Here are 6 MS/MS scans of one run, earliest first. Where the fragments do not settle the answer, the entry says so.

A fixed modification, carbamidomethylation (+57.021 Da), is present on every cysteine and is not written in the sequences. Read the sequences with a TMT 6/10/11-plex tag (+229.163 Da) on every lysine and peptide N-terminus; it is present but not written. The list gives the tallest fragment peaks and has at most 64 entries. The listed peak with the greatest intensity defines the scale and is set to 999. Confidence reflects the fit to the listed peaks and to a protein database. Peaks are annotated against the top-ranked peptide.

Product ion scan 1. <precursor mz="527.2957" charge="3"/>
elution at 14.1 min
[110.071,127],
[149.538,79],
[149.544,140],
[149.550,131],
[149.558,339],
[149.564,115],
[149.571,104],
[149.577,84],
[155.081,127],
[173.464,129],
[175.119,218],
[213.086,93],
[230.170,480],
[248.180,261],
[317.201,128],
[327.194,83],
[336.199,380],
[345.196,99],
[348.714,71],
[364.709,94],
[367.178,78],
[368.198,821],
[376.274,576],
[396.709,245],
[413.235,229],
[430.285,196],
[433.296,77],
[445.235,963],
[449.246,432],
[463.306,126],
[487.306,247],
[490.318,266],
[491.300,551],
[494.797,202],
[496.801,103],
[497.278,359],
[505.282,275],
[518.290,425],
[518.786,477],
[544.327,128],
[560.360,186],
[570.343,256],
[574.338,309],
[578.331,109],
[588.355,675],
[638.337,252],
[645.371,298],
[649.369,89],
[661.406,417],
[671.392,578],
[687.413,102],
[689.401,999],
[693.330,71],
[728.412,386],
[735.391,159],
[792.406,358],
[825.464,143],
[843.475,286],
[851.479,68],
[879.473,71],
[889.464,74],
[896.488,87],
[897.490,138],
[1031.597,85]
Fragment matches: 376.27 -> y1 +K | 491.30 -> y2 +D | 638.34 -> y3 +M[+15.9949] | 735.39 -> y4 +P | 368.20 -> y4++ | 792.41 -> y5 +G | 396.71 -> y5++ | 889.46 -> y6 +P | 445.24 -> y6++ | 317.20 -> b1 +S | 430.29 -> b2 +L | 487.31 -> b3 +G | 588.36 -> b4 +T | 689.40 -> b5 +T | 843.48 -> b7 +PG | 574.34 -> y3-CH4SO | 336.20 -> y4-CH4SO++ | 728.41 -> y5-CH4SO | 364.71 -> y5-CH4SO++ | 413.24 -> y6-CH4SO++ | 570.34 -> b4-H2O | 671.39 -> b5-H2O | 825.46 -> b7-H2O | 560.36 -> a4 | 661.41 -> a5 | 155.08 -> internal PG | 230.17 -> intact tag
Top candidate: SLGTTPGPM[+15.9949]DK selected as M+2 (0.99)
Elemental formula: C62[13C]8H118N14[15N]2O22S | Calculated monoisotopic mass: 1576.8536 Da | Precursor neutral mass: 1578.865 Da (M+2 peak)

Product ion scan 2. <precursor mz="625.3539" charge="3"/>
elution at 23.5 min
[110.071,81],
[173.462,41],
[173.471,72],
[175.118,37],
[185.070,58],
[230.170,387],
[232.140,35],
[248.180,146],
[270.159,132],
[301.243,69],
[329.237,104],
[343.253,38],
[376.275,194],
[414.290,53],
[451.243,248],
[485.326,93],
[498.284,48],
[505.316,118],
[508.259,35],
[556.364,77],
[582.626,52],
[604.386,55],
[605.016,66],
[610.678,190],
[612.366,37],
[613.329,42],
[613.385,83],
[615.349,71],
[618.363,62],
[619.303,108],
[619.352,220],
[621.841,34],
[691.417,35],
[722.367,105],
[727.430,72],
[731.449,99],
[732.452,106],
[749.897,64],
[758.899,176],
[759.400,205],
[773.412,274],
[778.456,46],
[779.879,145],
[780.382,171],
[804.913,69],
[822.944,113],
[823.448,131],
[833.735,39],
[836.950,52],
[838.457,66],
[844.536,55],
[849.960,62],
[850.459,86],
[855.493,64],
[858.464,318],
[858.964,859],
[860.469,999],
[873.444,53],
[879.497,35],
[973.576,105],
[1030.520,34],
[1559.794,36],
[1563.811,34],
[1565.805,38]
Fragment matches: 376.28 -> y1 +K | 505.32 -> y2 +E | 604.39 -> y3 +V | 691.42 -> y4 +S | 778.46 -> y5 +S | 879.50 -> y6 +T | 1030.52 -> y7 +E[+21.9819] | 773.41 -> y12++ | 329.24 -> b1 +V | 618.36 -> b4 +TST | 731.45 -> b5 +L | 844.54 -> b6 +L | 301.24 -> a1 | 619.35 -> parent-H2O+++ | 230.17 -> intact tag
Top candidate: VTSTLLETSSVEK with a sodium ion in place of a proton (+21.982 Da); the site is not settled (0.90)
Precursor neutral mass: 1873.040 Da

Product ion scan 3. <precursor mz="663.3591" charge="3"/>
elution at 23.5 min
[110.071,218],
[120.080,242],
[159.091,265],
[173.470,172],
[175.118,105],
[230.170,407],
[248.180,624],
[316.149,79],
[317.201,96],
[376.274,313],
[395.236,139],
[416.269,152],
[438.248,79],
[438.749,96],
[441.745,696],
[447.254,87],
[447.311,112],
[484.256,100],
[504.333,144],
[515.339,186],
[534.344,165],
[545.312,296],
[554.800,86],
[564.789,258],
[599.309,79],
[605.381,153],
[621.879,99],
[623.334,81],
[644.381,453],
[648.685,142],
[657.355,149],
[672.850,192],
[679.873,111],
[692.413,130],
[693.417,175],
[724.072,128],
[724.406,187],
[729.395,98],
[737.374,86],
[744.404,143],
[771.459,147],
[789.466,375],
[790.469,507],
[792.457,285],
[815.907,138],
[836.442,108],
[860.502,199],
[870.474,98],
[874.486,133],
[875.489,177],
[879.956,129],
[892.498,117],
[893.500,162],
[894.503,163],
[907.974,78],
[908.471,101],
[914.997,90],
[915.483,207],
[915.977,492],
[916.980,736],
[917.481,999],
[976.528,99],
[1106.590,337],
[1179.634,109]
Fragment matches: 376.27 -> y1 +K | 504.33 -> y2 +Q | 605.38 -> y3 +T | 692.41 -> y4 +S | 789.47 -> y5 +P | 395.24 -> y5++ | 860.50 -> y6 +A | 672.85 -> y10++ | 737.37 -> y11++ +E | 836.44 -> y13++ +VV | 317.20 -> b1 +S | 416.27 -> b2 +V | 515.34 -> b3 +V | 644.38 -> b4 +E | 892.50 -> b6 +FT | 771.46 -> y5-H2O | 874.49 -> b6-H2O | 657.36 -> parent-H2O+++ | 120.08 -> immonium F | 230.17 -> intact tag
Top candidate: SVVEFTVDAPSTQK and a sodium ion in place of a proton (+21.982 Da), position not fixed by the fragments (0.90)
Precursor neutral mass: 1987.055 Da

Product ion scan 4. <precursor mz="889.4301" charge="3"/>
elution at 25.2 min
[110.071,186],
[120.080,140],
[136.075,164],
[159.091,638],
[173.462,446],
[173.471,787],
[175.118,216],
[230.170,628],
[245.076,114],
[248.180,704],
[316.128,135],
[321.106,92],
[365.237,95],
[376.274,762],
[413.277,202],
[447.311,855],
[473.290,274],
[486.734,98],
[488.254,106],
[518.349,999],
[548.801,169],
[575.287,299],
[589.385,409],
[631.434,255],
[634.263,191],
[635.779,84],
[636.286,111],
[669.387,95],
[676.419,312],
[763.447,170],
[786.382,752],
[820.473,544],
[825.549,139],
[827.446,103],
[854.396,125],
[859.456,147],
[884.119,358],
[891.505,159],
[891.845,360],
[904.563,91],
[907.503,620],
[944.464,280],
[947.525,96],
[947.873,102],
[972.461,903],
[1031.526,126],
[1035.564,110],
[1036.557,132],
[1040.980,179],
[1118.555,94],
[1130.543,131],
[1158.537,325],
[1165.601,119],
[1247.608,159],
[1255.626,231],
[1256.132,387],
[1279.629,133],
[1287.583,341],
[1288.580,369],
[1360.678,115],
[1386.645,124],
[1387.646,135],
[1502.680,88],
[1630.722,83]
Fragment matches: 376.27 -> y1 +K | 447.31 -> y2 +A | 518.35 -> y3 +A | 589.39 -> y4 +A | 676.42 -> y5 +S | 763.45 -> y6 +S | 820.47 -> y7 +G | 907.50 -> y8 +S | 1035.56 -> y9 +Q | 1279.63 -> y11 +DE | 488.25 -> b2 +EE | 575.29 -> b3 +S | 786.38 -> b5 +PN | 972.46 -> b6 +W | 1158.54 -> b7 +W | 1287.58 -> b8 +E | 1386.65 -> b9 +V | 1630.72 -> b11 +DE | 1360.68 -> y12-H2O | 944.46 -> a6 | 1130.54 -> a7 | 245.08 -> internal DE | 316.13 -> internal WE | 159.09 -> immonium W | 230.17 -> intact tag | 1288.58 -> b8 iso1 | 1387.65 -> b9 iso1
Top candidate: EESPNWWEVDEQSGSSAAAK selected as M+1 (0.99)
Elemental formula: C110[13C]8H175N27[15N]2O41 | Calculated monoisotopic mass: 2664.2709 Da | Precursor neutral mass: 2665.268 Da (M+1 peak)

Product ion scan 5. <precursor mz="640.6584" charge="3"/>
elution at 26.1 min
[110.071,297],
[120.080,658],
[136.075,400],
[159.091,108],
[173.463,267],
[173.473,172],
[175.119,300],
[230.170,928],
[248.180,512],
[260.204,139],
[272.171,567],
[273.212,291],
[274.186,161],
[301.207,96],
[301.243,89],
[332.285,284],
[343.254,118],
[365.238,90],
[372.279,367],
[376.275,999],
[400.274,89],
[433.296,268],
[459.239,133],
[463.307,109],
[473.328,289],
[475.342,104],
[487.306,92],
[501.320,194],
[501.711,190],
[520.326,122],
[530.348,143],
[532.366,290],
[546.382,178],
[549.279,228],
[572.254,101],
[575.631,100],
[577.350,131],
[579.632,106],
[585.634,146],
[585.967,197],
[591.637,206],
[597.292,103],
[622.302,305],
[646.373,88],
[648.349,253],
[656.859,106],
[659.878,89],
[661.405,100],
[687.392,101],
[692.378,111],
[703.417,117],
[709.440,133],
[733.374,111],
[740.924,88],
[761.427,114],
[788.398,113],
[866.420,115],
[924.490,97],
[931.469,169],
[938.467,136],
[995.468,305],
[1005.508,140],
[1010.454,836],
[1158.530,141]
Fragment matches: 175.12 -> y1 +R | 549.28 -> y4 +YPN | 648.35 -> y5 +V | 761.43 -> y6 +I | 924.49 -> y7 +Y | 733.37 -> b4 | 995.47 -> b6 +FD | 1158.53 -> b7 +Y | 931.47 -> b6-CH4SO | 301.24 -> a1 | 120.08 -> immonium F | 136.08 -> immonium Y | 230.17 -> intact tag
Top candidate: VM[+15.9949]EQFDYIVYPNR selected as M+1 (0.65)
Precursor neutral mass: 1918.953 Da (M+1 peak)

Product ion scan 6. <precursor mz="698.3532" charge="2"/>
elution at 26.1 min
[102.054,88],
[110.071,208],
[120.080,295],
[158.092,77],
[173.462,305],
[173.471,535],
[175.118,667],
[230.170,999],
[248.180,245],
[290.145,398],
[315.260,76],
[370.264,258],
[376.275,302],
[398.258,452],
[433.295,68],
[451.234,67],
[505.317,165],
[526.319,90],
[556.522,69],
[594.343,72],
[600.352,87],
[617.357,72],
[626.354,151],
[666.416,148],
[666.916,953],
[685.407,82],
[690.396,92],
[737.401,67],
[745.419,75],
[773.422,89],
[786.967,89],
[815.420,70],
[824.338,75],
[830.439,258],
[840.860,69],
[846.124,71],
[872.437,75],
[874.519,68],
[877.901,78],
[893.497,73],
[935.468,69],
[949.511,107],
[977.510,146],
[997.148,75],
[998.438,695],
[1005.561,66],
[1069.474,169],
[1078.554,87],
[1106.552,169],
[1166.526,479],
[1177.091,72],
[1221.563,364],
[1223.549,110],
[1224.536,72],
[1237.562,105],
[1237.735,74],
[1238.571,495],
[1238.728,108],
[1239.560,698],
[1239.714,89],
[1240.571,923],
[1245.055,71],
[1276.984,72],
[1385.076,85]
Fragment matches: 175.12 -> y1 +R | 290.15 -> y2 +D | 998.44 -> y8 | 1069.47 -> y9 +A | 398.26 -> b2 +PA | 626.35 -> b4 +PM | 773.42 -> b5 +F | 830.44 -> b6 +G | 977.51 -> b7 +F | 1106.55 -> b8 +E | 158.09 -> y1-NH3 | 370.26 -> a2 | 949.51 -> a7 | 1078.55 -> a8 | 102.05 -> immonium E | 120.08 -> immonium F | 230.17 -> intact tag
Top candidate: PAPMFGFEDR (0.90)
Elemental formula: C61[13C]4H95N14[15N]O17S | Calculated monoisotopic mass: 1394.6856 Da | Precursor neutral mass: 1394.692 Da

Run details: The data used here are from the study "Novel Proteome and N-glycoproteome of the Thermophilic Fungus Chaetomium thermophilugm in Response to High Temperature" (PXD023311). Species sampled: Thermochaetoides thermophila. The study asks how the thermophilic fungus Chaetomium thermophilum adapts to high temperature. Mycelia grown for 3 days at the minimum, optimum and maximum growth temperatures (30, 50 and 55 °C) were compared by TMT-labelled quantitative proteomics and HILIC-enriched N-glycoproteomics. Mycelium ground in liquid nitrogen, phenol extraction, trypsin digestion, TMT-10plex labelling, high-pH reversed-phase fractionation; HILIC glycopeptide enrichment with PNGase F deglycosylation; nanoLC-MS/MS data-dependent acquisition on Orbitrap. The sample: strain: CGMCC 3.17990; material: mycelium; medium: CCM medium; time: 3 days growth; temperature: 30, 50 and 55 °C mixed in one TMT set; fraction: 2. Protease used: trypsin. Instrument: Q Exactive Plus; fragmentation: HCD.